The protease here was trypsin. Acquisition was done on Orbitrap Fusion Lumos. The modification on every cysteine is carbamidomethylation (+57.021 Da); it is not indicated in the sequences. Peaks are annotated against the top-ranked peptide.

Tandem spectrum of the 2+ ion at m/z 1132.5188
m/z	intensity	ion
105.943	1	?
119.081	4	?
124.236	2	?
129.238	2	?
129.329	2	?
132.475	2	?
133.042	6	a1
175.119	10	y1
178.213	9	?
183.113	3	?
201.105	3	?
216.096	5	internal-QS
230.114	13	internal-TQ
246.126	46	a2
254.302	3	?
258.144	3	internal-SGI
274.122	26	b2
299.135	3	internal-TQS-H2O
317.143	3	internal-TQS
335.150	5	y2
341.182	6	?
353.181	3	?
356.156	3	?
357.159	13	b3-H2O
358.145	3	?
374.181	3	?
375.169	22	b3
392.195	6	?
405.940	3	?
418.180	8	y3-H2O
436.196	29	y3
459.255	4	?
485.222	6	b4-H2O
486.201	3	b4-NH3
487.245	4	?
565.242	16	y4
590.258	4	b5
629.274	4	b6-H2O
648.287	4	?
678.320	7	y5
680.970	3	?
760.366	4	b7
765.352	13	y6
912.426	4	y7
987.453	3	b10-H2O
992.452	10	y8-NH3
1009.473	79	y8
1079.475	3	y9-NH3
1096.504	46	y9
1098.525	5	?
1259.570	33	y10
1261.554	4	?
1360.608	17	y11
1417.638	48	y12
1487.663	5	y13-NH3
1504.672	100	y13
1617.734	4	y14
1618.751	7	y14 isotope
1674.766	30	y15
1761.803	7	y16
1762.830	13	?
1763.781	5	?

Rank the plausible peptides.
- CLTQSGISGTYSPFSLETCR - secure, 99%

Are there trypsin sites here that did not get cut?
There are none.